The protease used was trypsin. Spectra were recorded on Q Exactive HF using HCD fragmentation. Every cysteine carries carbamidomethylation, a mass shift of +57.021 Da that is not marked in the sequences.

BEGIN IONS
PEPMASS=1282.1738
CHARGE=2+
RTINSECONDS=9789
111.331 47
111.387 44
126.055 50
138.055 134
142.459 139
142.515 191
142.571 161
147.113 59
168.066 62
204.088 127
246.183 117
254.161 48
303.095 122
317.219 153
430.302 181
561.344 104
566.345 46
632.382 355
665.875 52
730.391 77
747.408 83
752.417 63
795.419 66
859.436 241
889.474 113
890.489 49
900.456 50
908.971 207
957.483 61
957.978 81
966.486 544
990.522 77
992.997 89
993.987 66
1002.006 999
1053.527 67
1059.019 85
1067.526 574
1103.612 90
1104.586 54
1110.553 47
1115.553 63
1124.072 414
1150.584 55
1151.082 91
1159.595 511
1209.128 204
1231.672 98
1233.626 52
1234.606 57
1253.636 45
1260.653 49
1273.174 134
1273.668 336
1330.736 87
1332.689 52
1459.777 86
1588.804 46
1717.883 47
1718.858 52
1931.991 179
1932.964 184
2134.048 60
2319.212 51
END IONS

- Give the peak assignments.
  [(147.11, "y1"), (246.18, "y2"), (254.16, "b2"), (317.22, "y3"), (430.30, "y4"), (561.34, "y5"), (566.35, "b5"), (632.38, "y6"), (665.88, "b11 2+"), (730.39, "b12 2+"), (747.41, "y7"), (752.42, "b6"), (859.44, "b14 2+"), (889.47, "b7"), (900.46, "b15-NH3 2+"), (908.97, "b15 2+"), (957.48, "b16-H2O 2+"), (957.98, "b16-NH3 2+"), (966.49, "b16 2+"), (990.52, "b8"), (993.00, "b17-H2O 2+"), (1002.01, "b17 2+"), (1059.02, "b18-NH3 2+"), (1067.53, "b18 2+"), (1103.61, "b9"), (1115.55, "b19-NH3 2+"), (1124.07, "b19 2+"), (1150.58, "b20-H2O 2+"), (1151.08, "b20-NH3 2+"), (1159.60, "b20 2+"), (1209.13, "b21 2+"), (1231.67, "b10"), (1233.63, "y11"), (1273.17, "precursor-H2O 2+"), (1273.67, "precursor-NH3 2+"), (1330.74, "b11"), (1332.69, "y12"), (1459.78, "b12"), (1588.80, "b13"), (1717.88, "b14"), (1931.99, "b16"), (2134.05, "b18")]

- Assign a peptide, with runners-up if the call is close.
  RPIAQWHTLQVEEEVDAMLAVK - secure

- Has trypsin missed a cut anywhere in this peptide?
  It has none.

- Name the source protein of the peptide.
  Synaptotagmin-1 (SYT1, P21579), residues 400 to 421.

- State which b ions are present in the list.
  b2, b5, b6, b7, b8, b9, b10, b11, b12, b13, b14, b15, b16, b17, b18, b19, b20 and b21.